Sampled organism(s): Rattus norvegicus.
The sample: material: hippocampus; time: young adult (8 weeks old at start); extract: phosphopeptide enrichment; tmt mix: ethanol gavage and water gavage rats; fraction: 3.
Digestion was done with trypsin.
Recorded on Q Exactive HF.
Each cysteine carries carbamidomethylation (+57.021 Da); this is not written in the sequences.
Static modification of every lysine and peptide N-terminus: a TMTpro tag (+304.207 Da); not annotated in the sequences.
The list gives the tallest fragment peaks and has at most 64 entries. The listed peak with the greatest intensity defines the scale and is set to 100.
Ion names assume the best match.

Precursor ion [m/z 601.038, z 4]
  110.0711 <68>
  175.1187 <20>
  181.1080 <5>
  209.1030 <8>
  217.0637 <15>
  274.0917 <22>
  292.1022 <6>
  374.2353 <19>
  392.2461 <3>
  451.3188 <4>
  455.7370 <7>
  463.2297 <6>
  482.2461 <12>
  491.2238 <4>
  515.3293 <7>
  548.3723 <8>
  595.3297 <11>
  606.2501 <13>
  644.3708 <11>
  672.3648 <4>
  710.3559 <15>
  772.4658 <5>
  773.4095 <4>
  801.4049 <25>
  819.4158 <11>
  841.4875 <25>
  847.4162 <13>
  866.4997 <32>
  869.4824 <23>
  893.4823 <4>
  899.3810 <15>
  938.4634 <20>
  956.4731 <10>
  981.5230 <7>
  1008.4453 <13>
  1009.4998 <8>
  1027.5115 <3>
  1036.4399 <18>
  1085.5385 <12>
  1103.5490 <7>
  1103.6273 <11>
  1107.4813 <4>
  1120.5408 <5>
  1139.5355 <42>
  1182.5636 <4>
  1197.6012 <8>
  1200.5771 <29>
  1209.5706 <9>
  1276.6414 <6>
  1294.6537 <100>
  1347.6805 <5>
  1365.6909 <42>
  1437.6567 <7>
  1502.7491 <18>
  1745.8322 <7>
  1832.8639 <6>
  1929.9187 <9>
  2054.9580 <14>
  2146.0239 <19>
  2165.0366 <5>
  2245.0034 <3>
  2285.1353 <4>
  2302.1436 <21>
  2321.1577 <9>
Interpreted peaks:
* 110.0711 = imm. H
* 175.1187 = y1
* 181.1080 = int(HA-CO)
* 209.1030 = int(HA)
* 672.3648 = b5-H3PO4
* 801.4049 = b6-H3PO4
* 866.4997 = y5
* 899.3810 = b6
* 938.4634 = b7-H3PO4
* 981.5230 = y6
* 1008.4453 = a7
* 1009.4998 = b8-H3PO4
* 1036.4399 = b7
* 1107.4813 = b8
* 1197.6012 = y8
* 1276.6414 = y9-H2O
* 1294.6537 = y9
* 1347.6805 = y10-H2O
* 1365.6909 = y10
* 1437.6567 = b12-H3PO4
* 1502.7491 = y11
* 1745.8322 = y14
* 1832.8639 = y15
* 1929.9187 = y16
Sequence: S(+79.97)PSGGEHAPSEDSGKDR (prob. 80%); alternatively SPS(+79.97)GGEHAPSEDSGKDR (prob. 15%)
The doubt is over which residue is modified.